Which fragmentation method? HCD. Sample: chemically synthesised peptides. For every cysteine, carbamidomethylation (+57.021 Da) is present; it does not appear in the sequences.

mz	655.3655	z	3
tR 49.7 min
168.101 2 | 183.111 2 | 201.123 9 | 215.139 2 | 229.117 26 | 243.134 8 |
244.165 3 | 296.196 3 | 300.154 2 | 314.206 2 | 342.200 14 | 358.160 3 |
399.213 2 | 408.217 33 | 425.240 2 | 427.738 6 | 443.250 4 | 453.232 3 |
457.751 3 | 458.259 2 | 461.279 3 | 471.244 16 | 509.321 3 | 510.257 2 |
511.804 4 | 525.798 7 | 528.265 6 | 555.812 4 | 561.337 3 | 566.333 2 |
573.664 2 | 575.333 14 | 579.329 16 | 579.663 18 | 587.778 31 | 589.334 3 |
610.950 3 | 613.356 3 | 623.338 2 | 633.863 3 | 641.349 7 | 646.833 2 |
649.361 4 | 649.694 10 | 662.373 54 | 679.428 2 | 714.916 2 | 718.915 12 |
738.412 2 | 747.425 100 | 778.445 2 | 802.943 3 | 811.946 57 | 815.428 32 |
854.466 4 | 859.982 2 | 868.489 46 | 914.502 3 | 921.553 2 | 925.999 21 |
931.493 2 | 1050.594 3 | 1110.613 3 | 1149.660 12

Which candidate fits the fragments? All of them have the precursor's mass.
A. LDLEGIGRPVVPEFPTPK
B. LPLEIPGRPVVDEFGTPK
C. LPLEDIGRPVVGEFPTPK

The answer is A.

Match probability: 0.99
Matched peaks:
mz,ion
244.165,y2
589.334,y5
815.428,y7
408.217,y7(2+)
914.502,y8
457.751,y8(2+)
1110.613,y10
555.812,y10(2+)
633.863,y11(2+)
662.373,y12(2+)
718.915,y13(2+)
747.425,y14(2+)
811.946,y15(2+)
868.489,y16(2+)
579.329,y16(3+)
925.999,y17(2+)
229.117,b2
342.200,b3
471.244,b4
528.265,b5
641.349,b6
854.466,b8
427.738,b8(2+)
1050.594,b10
525.798,b10(2+)
1149.660,b11
575.333,b11(2+)
425.240,y4-NH3
399.213,y7-H2O(2+)
802.943,y15-H2O(2+)
859.982,y16-NH3(2+)
453.232,b4-H2O
510.257,b5-H2O
623.338,b6-H2O
566.333,b11-H2O(2+)
201.123,a2
314.206,a3
443.250,a4
613.356,a6
649.361,parent-H2O(3+)
649.694,parent-NH3(3+)
215.139,LE-CO internal
243.134,LE internal
296.196,PVV internal
300.154,LEG internal
358.160,DLE internal
579.663,y16(3+) 13C